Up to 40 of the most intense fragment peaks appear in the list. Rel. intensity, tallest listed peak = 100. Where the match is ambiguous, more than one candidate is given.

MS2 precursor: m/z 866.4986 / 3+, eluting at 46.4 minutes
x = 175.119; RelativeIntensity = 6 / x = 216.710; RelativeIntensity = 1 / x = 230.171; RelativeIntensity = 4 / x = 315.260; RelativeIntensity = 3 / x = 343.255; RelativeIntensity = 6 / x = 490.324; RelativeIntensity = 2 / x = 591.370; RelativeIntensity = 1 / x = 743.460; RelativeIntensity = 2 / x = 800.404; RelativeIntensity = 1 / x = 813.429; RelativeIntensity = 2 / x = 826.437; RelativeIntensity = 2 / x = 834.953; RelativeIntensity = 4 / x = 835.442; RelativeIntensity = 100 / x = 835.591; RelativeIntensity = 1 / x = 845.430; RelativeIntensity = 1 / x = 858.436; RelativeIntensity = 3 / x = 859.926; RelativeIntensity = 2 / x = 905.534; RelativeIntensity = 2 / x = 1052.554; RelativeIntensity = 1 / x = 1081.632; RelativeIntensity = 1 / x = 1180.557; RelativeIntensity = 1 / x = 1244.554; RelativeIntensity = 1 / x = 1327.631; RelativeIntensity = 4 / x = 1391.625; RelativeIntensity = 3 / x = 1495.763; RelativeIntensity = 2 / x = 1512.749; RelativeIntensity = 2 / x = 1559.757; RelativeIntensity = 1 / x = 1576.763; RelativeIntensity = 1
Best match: [+229.1629]-YK[+229.1629]DGVVTIGC[+57.0215]VGFPNVGK[+229.1629] (about even)
Assigned peaks:
x = 175.119; RelativeIntensity = 6; annotation = unassigned / x = 216.710; RelativeIntensity = 1; annotation = unassigned / x = 230.171; RelativeIntensity = 4; annotation = intact tag / x = 315.260; RelativeIntensity = 3; annotation = unassigned / x = 343.255; RelativeIntensity = 6; annotation = unassigned / x = 490.324; RelativeIntensity = 2; annotation = unassigned / x = 591.370; RelativeIntensity = 1; annotation = unassigned / x = 743.460; RelativeIntensity = 2; annotation = y5 / x = 800.404; RelativeIntensity = 1; annotation = unassigned / x = 813.429; RelativeIntensity = 2; annotation = unassigned / x = 826.437; RelativeIntensity = 2; annotation = unassigned / x = 834.953; RelativeIntensity = 4; annotation = unassigned / x = 835.442; RelativeIntensity = 100; annotation = unassigned / x = 835.591; RelativeIntensity = 1; annotation = unassigned / x = 845.430; RelativeIntensity = 1; annotation = unassigned / x = 858.436; RelativeIntensity = 3; annotation = unassigned / x = 859.926; RelativeIntensity = 2; annotation = unassigned / x = 905.534; RelativeIntensity = 2; annotation = unassigned / x = 1052.554; RelativeIntensity = 1; annotation = unassigned / x = 1081.632; RelativeIntensity = 1; annotation = unassigned / x = 1180.557; RelativeIntensity = 1; annotation = unassigned / x = 1244.554; RelativeIntensity = 1; annotation = unassigned / x = 1327.631; RelativeIntensity = 4; annotation = unassigned / x = 1391.625; RelativeIntensity = 3; annotation = unassigned / x = 1495.763; RelativeIntensity = 2; annotation = unassigned / x = 1512.749; RelativeIntensity = 2; annotation = unassigned / x = 1559.757; RelativeIntensity = 1; annotation = unassigned / x = 1576.763; RelativeIntensity = 1; annotation = unassigned
Looks chimeric with: [+229.1629]-IFTNSLM[+15.9949]FGTSDR (2+, m/z 867.44): y1 = 175.119; b2 = 490.324; b3 = 591.370; b6 = 905.534; y11 = 1244.554; y12 = 1391.625; b12 = 1559.757

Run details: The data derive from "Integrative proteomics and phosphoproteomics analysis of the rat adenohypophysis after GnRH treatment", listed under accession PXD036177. This sample is of Rattus norvegicus origin. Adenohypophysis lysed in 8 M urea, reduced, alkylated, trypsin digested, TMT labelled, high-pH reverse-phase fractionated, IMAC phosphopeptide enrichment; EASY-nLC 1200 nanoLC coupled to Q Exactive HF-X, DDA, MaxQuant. The sample: material: adenohypophysis; multiplexed conditions: negative control and GnRH (gonadorelin) treated. Proteins were digested with trypsin. Fragmentation was done with HCD.